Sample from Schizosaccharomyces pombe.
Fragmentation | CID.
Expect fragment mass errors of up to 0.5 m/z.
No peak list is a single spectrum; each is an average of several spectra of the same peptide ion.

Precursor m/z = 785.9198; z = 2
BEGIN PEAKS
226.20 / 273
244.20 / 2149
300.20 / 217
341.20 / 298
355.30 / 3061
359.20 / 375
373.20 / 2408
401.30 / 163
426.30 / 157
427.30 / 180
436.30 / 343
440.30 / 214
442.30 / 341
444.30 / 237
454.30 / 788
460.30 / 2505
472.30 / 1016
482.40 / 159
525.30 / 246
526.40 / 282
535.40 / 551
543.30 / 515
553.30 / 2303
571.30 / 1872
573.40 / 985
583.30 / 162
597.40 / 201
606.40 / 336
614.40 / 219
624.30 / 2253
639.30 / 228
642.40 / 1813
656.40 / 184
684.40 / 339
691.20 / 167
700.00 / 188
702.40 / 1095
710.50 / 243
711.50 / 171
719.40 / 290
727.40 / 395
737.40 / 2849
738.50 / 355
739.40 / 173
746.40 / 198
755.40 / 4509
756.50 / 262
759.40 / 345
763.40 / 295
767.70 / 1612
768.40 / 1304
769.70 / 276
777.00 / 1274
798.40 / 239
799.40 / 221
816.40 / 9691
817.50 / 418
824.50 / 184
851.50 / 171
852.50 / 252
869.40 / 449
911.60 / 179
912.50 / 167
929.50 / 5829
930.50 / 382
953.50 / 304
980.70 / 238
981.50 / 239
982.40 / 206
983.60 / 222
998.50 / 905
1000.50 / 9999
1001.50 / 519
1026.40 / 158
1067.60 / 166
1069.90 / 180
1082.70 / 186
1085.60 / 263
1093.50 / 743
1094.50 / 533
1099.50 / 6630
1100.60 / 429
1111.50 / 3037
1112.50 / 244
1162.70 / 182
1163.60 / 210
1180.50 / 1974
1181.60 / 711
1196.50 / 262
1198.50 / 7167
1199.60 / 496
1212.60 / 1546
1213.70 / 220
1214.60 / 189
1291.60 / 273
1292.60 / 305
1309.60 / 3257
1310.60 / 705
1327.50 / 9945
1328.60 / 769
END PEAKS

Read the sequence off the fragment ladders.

The precursor's neutral mass is 1569.825 Da, given m/z 785.9198 and charge 2+.

Reading the y ions from the C-terminus, with water plus a proton (19.018) as the start:
y2 244.20: +225.18 = a gap that fits K/Q + P (order open)
y3 373.20: +129.00 = E
y4 460.30: +87.10 = S
y5 573.40: +113.10 = L/I
y6 702.40: +129.00 = E
y7 816.40: +114.00 = N
y8 929.50: +113.10 = L/I
y9 1000.50: +71.00 = A
y10 1099.50: +99.00 = V
y11 1212.60: +113.10 = L/I
Last y ion to MH+: 358.23 = a stretch that the mass alone does not identify

From the N-terminus, the b series, with one proton (1.007) as its origin:
b 359.20: +358.19 = a stretch that the mass alone does not identify
b 472.30: +113.10 = L/I
b 571.30: +99.00 = V
b 642.40: +71.10 = A
b 755.40: +113.00 = L/I
b 869.40: +114.00 = N
b 998.50: +129.10 = E
b 1111.50: +113.00 = L/I
b 1198.50: +87.00 = S
b 1327.50: +129.00 = E
How far from the last b ion to MH+ minus water? 225.32 = a gap that fits K/Q + P (order open)

Reading, N- to C-terminus: <gap 358.19>LVALNELSE<gap 225.18> (unresolved stretches are given as masses). Mass does not tell L from I, so L stands for either.

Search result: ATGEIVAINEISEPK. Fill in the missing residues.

- ATGE: calculated 358.149, observed 358.19
- PK: calculated 225.148, observed 225.18
Its calculated mass is 1569.825 Da, and the precursor gives 1569.825.

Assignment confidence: near certain, 99%
Peak annotations:
* 244.20 = y2
* 373.20 = y3
* 460.30 = y4
* 573.40 = y5
* 702.40 = y6
* 816.40 = y7
* 929.50 = y8
* 1000.50 = y9
* 1099.50 = y10
* 1212.60 = y11
* 359.20 = b4
* 472.30 = b5
* 571.30 = b6
* 642.40 = b7
* 755.40 = b8
* 869.40 = b9
* 998.50 = b10
* 1111.50 = b11
* 1198.50 = b12
* 1327.50 = b13
* 226.20 = y2-H2O
* 442.30 = y4-H2O
* 684.40 = y6-H2O
* 798.40 = y7-H2O
* 341.20 = b4-H2O
* 454.30 = b5-H2O
* 553.30 = b6-H2O
* 624.30 = b7-H2O
* 737.40 = b8-H2O
* 852.50 = b9-NH3
* 981.50 = b10-NH3
* 1093.50 = b11-H2O
* 1180.50 = b12-H2O
* 1309.60 = b13-H2O
* 444.30 = a5
* 543.30 = a6
* 727.40 = a8
* 777.00 = precursor-H2O^2
* 738.50 = b8-H2O isotope
* 756.50 = b8 isotope
* 817.50 = y7 isotope
* 930.50 = y8 isotope
* 1001.50 = y9 isotope
* 1100.60 = y10 isotope
* 1112.50 = b11 isotope
* 1199.60 = b12 isotope
* 1213.70 = y11 isotope
* 1328.60 = b13 isotope